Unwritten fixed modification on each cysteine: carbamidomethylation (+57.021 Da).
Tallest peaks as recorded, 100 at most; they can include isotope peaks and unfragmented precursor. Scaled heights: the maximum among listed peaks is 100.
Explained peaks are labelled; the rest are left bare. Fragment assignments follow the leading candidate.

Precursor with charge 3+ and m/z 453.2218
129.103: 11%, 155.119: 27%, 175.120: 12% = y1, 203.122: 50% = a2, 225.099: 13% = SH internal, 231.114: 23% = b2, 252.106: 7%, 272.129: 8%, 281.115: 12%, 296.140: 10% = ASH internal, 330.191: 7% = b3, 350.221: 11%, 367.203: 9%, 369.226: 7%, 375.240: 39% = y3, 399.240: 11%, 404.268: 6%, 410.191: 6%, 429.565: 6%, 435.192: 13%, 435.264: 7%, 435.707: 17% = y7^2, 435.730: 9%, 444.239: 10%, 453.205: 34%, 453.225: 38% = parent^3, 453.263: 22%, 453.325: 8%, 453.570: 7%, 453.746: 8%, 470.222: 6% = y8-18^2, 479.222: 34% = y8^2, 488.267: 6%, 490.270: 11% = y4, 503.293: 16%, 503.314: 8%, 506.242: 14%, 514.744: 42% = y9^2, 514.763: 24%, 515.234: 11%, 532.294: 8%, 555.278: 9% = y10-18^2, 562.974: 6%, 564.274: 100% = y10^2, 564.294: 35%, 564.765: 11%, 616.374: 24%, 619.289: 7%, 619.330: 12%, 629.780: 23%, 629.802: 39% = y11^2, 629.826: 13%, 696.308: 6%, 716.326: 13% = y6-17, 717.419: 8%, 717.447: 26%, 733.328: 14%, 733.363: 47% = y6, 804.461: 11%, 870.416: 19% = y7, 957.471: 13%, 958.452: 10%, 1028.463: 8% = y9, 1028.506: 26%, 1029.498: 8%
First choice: VMVASHNEDTVR
Match confidence: firm
Could also be: none found
Modified residues: none
Chemical formula: C55H92N18O20S
Precursor mass error: -1.5 ppm
Matched intensity: 48%
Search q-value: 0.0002
Protein match: Proline dehydrogenase 1, mitochondrial (PRODH, O43272)
Residues whose order the peaks leave open: N7-E8, T10-V11

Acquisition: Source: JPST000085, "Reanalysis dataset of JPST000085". Sample: Homo sapiens. Conditions of this sample: strain: 585A1 induced pluripotent stem cell line; material: cells. Digested with trypsin. The peptides were measured on TripleTOF 5600.